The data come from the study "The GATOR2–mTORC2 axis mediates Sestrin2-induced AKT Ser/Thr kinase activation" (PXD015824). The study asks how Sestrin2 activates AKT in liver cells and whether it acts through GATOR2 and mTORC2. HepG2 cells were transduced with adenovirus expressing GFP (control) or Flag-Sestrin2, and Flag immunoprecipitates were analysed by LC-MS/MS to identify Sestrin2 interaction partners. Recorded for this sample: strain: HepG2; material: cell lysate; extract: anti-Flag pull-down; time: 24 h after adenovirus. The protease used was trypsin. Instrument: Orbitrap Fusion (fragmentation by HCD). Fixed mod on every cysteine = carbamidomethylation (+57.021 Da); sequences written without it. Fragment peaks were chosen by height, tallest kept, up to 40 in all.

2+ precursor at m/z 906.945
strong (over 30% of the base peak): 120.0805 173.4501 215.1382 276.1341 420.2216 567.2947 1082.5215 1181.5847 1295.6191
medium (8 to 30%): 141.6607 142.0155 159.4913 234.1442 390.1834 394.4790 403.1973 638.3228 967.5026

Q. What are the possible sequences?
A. EIFQNVDDTLAFWSK - very high

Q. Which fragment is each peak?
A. 120.0805 F immonium, 1082.5215 y9, 567.2947 y4, 1295.6191 y11, 215.1382 a2, 420.2216 y3, 1181.5847 y10, 276.1341 FQ internal, 967.5026 y8, 638.3228 y5, 234.1442 y2, 403.1973 y3-NH3

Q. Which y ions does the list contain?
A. y2, y3, y4, y5, y8, y9, y10 and y11.

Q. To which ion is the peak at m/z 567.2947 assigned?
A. m/z 567.2947 is identified as y4, representing the last 4 residues (FWSK), charge 1+.

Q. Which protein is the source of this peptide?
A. Vitamin K-dependent protein C (PROC, P04070), residues 71 to 85.